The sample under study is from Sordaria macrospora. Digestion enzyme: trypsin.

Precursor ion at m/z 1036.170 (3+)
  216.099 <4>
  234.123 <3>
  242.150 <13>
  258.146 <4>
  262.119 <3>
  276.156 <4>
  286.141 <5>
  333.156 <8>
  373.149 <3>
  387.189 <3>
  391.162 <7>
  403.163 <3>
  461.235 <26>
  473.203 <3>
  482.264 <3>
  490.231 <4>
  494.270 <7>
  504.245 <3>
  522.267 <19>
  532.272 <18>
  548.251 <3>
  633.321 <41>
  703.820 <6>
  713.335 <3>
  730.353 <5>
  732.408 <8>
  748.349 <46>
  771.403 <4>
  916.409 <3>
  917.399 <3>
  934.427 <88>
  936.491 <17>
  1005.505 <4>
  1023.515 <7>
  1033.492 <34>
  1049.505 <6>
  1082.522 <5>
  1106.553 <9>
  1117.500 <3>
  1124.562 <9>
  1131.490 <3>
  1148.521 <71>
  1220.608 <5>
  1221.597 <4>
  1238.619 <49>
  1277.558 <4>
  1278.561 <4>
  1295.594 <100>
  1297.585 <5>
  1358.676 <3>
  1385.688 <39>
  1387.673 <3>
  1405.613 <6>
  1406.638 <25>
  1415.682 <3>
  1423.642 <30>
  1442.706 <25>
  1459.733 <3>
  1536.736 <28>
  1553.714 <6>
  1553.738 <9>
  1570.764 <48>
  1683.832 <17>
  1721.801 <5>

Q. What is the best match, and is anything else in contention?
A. GVEVHPLGFSTNFGQIQFDVWDTAGQEK [high]

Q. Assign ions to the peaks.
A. 216.10 -> int. TN, 234.12 -> int. NF-CO, 242.15 -> int. QI, 258.15 -> a3, 262.12 -> int. NF, 276.16 -> y2, 286.14 -> b3, 333.16 -> int. FGQ, 387.19 -> y3-NH3, 391.16 -> int. QFD, 403.16 -> int. WDT, 461.24 -> y4, 490.23 -> int. QFDV, 494.27 -> a5, 504.25 -> int. IQFD, 522.27 -> b5, 532.27 -> y5, 548.25 -> int. FDVW, 633.32 -> y6, 703.82 -> y12-NH3^2+, 713.34 -> b14-NH3^2+, 732.41 -> b7, 748.35 -> y7, 916.41 -> y8-H2O, 917.40 -> y8-NH3, 934.43 -> y8, 936.49 -> b9, 1005.51 -> b10-H2O, 1023.52 -> b10, 1033.49 -> y9, 1106.55 -> b11-H2O, 1124.56 -> b11, 1131.49 -> y10-NH3, 1148.52 -> y10, 1220.61 -> b12-H2O, 1221.60 -> b12-NH3, 1238.62 -> b12, 1278.56 -> y11-NH3, 1295.59 -> y11, 1385.69 -> b13, 1406.64 -> y12-NH3, 1423.64 -> y12, 1442.71 -> b14, 1536.74 -> y13, 1553.74 -> b15-NH3, 1570.76 -> b15, 1683.83 -> b16, 1721.80 -> y15

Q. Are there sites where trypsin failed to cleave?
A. Zero.